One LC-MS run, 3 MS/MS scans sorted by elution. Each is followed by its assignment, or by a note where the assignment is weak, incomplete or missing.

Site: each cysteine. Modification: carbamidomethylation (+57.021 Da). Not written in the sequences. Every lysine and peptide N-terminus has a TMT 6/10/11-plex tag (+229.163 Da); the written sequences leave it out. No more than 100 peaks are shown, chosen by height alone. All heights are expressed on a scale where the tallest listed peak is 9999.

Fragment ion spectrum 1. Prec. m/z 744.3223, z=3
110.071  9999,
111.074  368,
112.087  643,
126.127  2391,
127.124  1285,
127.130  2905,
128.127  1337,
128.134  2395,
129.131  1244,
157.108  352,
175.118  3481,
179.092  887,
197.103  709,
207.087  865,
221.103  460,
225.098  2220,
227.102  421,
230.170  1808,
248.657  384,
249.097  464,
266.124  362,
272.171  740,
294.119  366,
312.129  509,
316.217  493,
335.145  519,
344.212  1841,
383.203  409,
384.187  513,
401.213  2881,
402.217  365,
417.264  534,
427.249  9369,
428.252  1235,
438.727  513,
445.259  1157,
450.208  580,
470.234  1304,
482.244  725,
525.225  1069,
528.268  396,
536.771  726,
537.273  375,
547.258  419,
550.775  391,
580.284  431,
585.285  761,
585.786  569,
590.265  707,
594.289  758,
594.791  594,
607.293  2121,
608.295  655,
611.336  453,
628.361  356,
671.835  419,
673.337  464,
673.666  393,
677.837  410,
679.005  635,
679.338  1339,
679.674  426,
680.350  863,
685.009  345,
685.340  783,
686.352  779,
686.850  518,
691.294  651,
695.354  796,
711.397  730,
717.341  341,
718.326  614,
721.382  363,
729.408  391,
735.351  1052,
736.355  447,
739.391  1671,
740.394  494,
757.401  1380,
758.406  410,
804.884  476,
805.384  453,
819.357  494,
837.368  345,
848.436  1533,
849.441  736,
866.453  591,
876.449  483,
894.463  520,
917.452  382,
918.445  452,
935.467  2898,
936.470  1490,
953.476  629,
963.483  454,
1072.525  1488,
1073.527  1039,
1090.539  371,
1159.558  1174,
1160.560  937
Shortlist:
1. NT(ph)PSQHSHSIQHS(ph)PER, 98%
Annotation: 110.07 = immonium H, 111.07 = immonium H isotope, 112.09 = immonium R-NH3, 126.13 = reporter, 127.12 = reporter, 127.13 = reporter, 128.13 = reporter, 128.13 = reporter, 129.13 = reporter, 157.11 = y1-H2O, 175.12 = y1, 197.10 = internal HS-CO, 207.09 = internal HS-H2O, 225.10 = internal HS, 227.10 = internal PE, 230.17 = cleaved tag, 266.12 = internal QH, 294.12 = internal SHS-H2O, 312.13 = internal SHS, 316.22 = a1, 344.21 = b1, 383.20 = y3-H2O, 384.19 = y3-NH3, 401.21 = y3, 402.22 = y3 isotope, 427.25 = b2-H3PO4, 428.25 = b2-H3PO4 isotope, 438.73 = b6-H3PO4^2+, 450.21 = internal PSQH, 470.23 = y4-H3PO4, 482.24 = b7-H3PO4^2+, 525.23 = b2, 536.77 = y9-H3PO4^2+, 537.27 = y9-H3PO4^2+ isotope, 550.78 = b8-H3PO4^2+, 580.28 = y10-H3PO4^2+, 594.29 = a3, 607.29 = y5-H3PO4, 608.30 = y5-H3PO4 isotope, 611.34 = b4-H3PO4, 691.29 = b4-H2O, 735.35 = y6-H3PO4, 736.36 = y6-H3PO4 isotope, 739.39 = b5-H3PO4, 740.39 = b5-H3PO4 isotope, 804.88 = y14-H3PO4^2+, 805.38 = y14-H3PO4^2+ isotope, 819.36 = b5-H2O, 837.37 = b5, 848.44 = y7-H3PO4, 849.44 = y7-H3PO4 isotope, 876.45 = b6-H3PO4, 935.47 = y8-H3PO4, 936.47 = y8-H3PO4 isotope, 963.48 = b7-H3PO4, 1072.53 = y9-H3PO4, 1073.53 = y9-H3PO4 isotope, 1159.56 = y10-H3PO4, 1160.56 = y10-H3PO4 isotope

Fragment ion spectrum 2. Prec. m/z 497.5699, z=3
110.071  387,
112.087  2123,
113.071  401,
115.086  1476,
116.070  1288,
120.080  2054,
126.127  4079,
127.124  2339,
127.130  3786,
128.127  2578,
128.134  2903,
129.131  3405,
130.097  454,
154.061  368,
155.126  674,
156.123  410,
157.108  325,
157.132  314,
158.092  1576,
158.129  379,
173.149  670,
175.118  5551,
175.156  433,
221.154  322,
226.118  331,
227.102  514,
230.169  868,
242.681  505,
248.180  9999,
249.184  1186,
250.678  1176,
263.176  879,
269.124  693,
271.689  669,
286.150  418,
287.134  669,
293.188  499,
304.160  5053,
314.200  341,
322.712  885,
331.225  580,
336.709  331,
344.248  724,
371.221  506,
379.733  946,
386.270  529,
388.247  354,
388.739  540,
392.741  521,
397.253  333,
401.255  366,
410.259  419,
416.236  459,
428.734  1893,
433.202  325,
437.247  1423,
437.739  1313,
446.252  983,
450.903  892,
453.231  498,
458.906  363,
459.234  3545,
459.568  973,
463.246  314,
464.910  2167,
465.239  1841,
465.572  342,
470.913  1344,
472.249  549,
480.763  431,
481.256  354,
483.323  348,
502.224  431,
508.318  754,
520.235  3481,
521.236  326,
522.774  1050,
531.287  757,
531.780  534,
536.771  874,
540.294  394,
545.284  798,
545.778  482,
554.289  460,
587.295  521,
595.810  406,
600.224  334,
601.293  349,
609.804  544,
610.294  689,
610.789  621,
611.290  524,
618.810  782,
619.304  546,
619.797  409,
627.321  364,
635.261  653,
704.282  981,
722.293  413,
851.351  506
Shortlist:
1. RRFS(ph)DSEER, 99%
Annotation: 112.09 = immonium R-NH3, 120.08 = immonium F, 126.13 = reporter, 127.12 = reporter, 127.13 = reporter, 128.13 = reporter, 128.13 = reporter, 129.13 = reporter, 157.11 = y1-H2O, 158.09 = y1-NH3, 175.12 = y1, 230.17 = cleaved tag, 263.18 = b2-NH3^2+, 271.69 = b2^2+, 286.15 = y2-H2O, 287.13 = y2-NH3, 304.16 = y2, 336.71 = b3-NH3^2+, 379.73 = b4-H3PO4^2+, 386.27 = b1, 433.20 = y3, 437.25 = b5-H3PO4^2+, 464.91 = p-H3PO4^3+, 480.76 = b6-H3PO4^2+, 502.22 = y4-H2O, 520.24 = y4, 521.24 = y4 isotope, 545.28 = b7-H3PO4^2+, 609.80 = b8-H3PO4^2+, 635.26 = y5, 704.28 = y6-H3PO4, 851.35 = y7-H3PO4

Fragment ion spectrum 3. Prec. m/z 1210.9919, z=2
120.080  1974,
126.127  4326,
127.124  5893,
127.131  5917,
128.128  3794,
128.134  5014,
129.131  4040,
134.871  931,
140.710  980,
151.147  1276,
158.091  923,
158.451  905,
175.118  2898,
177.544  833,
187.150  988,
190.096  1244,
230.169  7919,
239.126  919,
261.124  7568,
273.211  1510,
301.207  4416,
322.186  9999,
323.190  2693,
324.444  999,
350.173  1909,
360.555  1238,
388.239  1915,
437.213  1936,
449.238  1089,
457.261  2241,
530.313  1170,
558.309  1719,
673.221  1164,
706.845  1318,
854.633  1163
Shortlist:
1. ASS(ph)TPSS(ph)ETQEEFVDDFR, 15%
2. ASST(ph)PSS(ph)ETQEEFVDDFR, 15%
3. ASS(ph)TPS(ph)SETQEEFVDDFR, 15%
4. ASS(ph)TPSSET(ph)QEEFVDDFR, 15%
Annotation, assuming the first: 120.08 = immonium F, 126.13 = reporter, 127.12 = reporter, 127.13 = reporter, 128.13 = reporter, 128.13 = reporter, 129.13 = reporter, 158.09 = y1-NH3, 175.12 = y1, 230.17 = cleaved tag, 273.21 = a1, 301.21 = b1, 322.19 = y2, 323.19 = y2 isotope, 388.24 = b2, 437.21 = y3, 457.26 = b3-H3PO4, 558.31 = b4-H3PO4

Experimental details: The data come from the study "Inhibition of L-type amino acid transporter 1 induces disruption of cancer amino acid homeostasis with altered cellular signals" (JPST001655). Organism of origin: Homo sapiens. Phosphoproteomics of three human biliary tract cancer cell lines treated briefly with the LAT1 inhibitor JPH203 versus untreated controls. Cells were treated for 15 or 30 minutes to find immediate phosphorylation signaling changes. Sample details: material: biliary tract cancer cells; strain: KKU-100; time: 15 min; extract: Fe(III)-IMAC phosphopeptide enrichment. The protease used was trypsin. Spectra were acquired on Q Exactive.